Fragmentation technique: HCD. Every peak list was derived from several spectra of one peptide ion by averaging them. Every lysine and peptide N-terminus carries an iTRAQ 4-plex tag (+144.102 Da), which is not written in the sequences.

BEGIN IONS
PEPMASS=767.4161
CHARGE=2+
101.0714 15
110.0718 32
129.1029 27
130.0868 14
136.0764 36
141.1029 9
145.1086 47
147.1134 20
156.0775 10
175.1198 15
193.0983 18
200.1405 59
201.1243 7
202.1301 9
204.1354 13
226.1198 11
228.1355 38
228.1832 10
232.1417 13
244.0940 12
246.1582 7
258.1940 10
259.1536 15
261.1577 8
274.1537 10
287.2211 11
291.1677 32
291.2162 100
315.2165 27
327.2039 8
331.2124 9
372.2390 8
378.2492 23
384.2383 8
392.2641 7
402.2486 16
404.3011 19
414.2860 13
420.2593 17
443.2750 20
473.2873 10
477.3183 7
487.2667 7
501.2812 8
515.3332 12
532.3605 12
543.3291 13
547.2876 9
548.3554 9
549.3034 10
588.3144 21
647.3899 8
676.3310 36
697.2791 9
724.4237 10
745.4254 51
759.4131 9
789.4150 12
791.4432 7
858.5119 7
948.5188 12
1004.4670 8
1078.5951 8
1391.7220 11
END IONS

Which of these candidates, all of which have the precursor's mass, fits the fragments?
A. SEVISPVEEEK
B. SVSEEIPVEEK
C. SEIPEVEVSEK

B, i.e. SVSEEIPVEEK.

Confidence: 99%
Peaks accounted for: whole tag = 145.1086, b1 = 232.1417, y1 = 291.2162, b2 = 331.2124, y2-18 = 402.2486, y2 = 420.2593, b4 = 547.2876, y3 = 549.3034, b5 = 676.3310, y5 = 745.4254, b6 = 789.4150, y6 = 858.5119